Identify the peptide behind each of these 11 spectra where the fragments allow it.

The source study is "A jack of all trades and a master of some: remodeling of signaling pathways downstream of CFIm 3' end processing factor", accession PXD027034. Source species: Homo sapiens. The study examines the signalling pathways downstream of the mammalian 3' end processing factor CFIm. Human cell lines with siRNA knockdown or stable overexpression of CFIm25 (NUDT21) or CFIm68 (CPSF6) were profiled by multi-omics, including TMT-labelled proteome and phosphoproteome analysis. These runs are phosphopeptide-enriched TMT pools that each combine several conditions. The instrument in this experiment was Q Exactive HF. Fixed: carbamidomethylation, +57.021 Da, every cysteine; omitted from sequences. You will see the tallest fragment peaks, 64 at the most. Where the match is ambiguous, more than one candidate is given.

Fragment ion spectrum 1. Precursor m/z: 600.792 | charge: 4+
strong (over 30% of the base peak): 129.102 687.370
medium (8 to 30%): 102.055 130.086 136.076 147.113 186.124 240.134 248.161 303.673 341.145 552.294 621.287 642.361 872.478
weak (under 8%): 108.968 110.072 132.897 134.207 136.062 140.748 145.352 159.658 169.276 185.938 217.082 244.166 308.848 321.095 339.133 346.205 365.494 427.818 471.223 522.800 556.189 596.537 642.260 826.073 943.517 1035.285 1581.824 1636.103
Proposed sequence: no reliable match

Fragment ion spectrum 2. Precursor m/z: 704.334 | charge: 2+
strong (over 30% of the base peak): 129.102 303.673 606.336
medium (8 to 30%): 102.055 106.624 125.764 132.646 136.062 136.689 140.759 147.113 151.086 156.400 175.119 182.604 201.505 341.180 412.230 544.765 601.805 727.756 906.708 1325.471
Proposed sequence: not identified

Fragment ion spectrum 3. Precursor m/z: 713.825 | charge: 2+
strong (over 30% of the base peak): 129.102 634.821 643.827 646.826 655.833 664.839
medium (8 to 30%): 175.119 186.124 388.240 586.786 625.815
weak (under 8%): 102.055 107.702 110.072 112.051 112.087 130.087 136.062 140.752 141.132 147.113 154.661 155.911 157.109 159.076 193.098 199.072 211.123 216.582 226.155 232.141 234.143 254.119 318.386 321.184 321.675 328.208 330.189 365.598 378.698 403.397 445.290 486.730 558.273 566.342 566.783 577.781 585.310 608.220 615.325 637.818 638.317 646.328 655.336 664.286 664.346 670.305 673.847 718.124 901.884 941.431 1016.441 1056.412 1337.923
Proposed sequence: no reliable match

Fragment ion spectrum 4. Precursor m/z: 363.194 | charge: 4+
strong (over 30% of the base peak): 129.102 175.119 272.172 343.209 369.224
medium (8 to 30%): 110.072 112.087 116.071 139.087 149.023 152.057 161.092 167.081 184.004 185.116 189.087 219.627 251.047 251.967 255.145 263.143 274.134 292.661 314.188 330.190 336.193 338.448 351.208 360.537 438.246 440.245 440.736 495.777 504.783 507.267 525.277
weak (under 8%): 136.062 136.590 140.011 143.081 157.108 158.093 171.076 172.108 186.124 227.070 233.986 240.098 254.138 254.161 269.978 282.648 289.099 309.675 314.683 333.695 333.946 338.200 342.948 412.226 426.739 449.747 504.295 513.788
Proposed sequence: unassigned

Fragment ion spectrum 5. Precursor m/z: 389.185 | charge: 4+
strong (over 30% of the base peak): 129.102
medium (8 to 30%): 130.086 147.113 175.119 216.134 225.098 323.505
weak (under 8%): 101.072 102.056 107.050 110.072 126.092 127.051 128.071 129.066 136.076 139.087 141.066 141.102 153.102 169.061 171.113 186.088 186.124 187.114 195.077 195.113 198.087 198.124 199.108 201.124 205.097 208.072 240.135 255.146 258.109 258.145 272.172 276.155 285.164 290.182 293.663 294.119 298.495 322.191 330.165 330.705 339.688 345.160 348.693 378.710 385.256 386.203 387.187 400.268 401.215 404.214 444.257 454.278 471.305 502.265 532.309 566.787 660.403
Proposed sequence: unassigned

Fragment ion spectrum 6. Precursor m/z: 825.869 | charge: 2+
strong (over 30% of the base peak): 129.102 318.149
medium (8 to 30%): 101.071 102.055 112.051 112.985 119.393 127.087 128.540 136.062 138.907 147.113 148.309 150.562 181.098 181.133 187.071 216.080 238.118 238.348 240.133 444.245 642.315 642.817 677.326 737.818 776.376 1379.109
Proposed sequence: unidentified

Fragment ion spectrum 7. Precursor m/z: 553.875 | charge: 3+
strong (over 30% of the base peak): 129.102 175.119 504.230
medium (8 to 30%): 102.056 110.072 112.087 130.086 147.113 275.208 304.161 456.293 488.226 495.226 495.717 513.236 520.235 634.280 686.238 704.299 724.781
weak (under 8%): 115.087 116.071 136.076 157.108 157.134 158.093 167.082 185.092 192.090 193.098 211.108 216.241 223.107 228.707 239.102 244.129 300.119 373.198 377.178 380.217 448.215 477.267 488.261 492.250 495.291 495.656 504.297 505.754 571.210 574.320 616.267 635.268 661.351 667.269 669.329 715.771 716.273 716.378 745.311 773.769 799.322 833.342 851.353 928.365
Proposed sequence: not identified

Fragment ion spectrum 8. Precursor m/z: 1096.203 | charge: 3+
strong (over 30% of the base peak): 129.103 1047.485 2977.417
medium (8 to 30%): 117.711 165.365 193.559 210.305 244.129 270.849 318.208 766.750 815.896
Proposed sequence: no peptide assigned

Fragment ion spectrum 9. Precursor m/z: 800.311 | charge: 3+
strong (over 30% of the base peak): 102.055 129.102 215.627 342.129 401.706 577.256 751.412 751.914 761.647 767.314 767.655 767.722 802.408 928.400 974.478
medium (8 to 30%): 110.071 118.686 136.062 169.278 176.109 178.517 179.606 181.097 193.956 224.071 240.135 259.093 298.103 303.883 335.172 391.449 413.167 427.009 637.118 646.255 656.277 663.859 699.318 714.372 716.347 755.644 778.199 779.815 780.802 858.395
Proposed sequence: no peptide assigned

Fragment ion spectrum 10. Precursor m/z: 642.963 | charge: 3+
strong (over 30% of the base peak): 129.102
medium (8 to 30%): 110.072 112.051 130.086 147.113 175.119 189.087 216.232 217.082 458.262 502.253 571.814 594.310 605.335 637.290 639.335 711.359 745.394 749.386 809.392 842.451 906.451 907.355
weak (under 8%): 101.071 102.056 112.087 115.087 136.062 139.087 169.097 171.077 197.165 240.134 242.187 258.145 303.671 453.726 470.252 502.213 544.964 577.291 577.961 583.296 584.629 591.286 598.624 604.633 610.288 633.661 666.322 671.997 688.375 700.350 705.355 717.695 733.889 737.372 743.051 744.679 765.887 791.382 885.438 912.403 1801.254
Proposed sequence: no reliable match

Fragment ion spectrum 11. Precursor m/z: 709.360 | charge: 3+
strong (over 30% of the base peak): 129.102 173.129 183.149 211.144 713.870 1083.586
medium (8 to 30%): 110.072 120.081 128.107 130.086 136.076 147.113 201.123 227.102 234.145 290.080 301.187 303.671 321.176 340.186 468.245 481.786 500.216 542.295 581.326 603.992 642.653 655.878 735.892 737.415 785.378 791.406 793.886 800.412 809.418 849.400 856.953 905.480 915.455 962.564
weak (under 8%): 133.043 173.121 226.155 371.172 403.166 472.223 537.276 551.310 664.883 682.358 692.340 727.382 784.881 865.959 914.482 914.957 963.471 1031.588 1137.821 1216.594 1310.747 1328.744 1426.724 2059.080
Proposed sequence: SIPLECPLSS(+79.97)PKGVLFSSK
Conf.: highly likely, 90%
Also possible: SIPLECPLS(+79.97)SPKGVLFSSK (less likely, 10%)
The site of the modification is ambiguous.
Modifications: phosphorylation on S10
Explained intensity: 73%
From protein: A-kinase anchor protein 1, mitochondrial (AKAP1, Q92667)
Organism: Homo sapiens
Order not fixed by the main ion series: S1-I2, L4-E5, P7-L8, S9-S10, P11-K12, G13-V14
Explained peaks for the first candidate: internal-IP-CO 183.149, a2 173.129, y13++ 713.870, internal-IP 211.144, y1-H2O 129.102, y17+++ 642.653, internal-PLEC 500.216, internal-PLE 340.186, y3 321.176, b2 201.123, y15-H2O++ 849.400, y9 962.564, imm(F) 120.081, y2 234.145, y14++ 793.886, y7 737.415, y4 468.245, y1 147.113, y9++ 481.786, internal-EC 290.080, y16++ iso1 915.455, y14-NH3++ 785.378, y15-H3PO4++ 809.418, y5 581.326, y1-NH3 130.086, y11 1216.594, y13 1426.724, y16++ 914.957, y13-H3PO4++ 664.883, y13-H3PO4 1328.744, y17-H3PO4++ 914.482, internal-CPL 371.172, y17++ 963.471, y10-H3PO4 1031.588, y14-H2O++ 784.881, y16-H3PO4++ 865.959, internal-PK 226.155, imm(C(cam)) 133.043, internal-LEC 403.166